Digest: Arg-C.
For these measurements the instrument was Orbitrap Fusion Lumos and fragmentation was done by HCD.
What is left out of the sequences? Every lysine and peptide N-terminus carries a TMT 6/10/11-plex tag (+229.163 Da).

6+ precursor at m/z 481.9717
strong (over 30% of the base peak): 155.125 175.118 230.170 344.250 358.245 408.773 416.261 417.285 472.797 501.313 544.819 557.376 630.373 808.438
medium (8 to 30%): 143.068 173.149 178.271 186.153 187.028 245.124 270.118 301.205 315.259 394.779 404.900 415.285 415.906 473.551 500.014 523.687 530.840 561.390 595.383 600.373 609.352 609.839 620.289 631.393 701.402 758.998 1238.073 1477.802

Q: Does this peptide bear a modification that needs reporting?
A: No modifications to list.

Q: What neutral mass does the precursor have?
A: The m/z less the proton mass (1.00728), all multiplied by 6, is 2885.787 Da.

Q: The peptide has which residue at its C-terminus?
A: It is arginine (R).

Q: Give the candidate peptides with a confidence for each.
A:
1. AGKTQGSETAGPPKKKR	99%

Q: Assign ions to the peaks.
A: 175.118 y1; 230.170 intact tag; 301.205 b1; 358.245 b3^2; 408.773 b4^2; 472.797 b5^2; 500.014 y7^3; 501.313 b6^2; 523.687 y8^3; 544.819 b7^2; 557.376 y9^3; 609.352 b8^2

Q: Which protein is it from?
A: Surfeit locus protein 6 (SURF6, O75683, Homo sapiens), residues 32 to 48.

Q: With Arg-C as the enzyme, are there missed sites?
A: Count: 0.